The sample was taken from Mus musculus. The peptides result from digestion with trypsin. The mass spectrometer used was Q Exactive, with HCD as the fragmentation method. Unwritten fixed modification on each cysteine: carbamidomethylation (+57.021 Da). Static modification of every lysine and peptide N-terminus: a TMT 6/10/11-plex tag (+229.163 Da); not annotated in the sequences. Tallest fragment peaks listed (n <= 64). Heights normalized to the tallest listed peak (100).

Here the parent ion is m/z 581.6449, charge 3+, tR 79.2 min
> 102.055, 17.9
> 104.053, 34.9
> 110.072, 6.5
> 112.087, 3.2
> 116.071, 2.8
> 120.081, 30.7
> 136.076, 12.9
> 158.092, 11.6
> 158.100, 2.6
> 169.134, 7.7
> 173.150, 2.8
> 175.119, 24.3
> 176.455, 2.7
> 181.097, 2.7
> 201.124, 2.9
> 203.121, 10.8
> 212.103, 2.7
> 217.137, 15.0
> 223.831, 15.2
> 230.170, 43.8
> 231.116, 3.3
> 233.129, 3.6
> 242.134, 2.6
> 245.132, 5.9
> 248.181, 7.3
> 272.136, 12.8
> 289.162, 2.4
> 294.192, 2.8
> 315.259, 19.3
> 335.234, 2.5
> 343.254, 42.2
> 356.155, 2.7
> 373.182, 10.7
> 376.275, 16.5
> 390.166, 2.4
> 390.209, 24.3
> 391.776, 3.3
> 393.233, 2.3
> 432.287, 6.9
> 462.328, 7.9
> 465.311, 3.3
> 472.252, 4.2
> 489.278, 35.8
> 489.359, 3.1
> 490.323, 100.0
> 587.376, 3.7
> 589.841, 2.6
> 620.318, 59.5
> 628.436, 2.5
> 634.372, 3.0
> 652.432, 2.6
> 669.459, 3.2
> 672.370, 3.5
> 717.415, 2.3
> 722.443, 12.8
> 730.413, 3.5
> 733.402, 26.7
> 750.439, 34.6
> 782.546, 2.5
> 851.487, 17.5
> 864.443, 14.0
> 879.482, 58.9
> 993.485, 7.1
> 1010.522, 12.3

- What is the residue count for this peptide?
  12 amino acid residues.

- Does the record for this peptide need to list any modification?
  No modification to report.

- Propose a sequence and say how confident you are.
  IFPYEMLMVTNR
Estimated probability: 99%
Alternative assignments: nothing close

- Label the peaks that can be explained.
  immonium E	102.055
immonium M	104.053
immonium R-NH3	112.087
immonium F	120.081
immonium Y	136.076
y1-NH3+	158.092
y1+	175.119
internal-VT	201.124
internal-MV-CO	203.121
internal-ML-CO	217.137
whole tag	230.170
internal-MV	231.116
internal-ML	245.132
y2-NH3+	272.136
y2+	289.162
a1+	315.259
b1+	343.254
y3-NH3+	373.182
internal-PYE	390.166
y3+	390.209
a2+	462.328
y4-NH3+	472.252
y4+	489.278
b2+	490.323
b3+	587.376
y5+	620.318
a4+	722.443
y6+	733.402
b4+	750.439
a5+	851.487
y7+	864.443
b5+	879.482
y8+	993.485
b6+	1010.522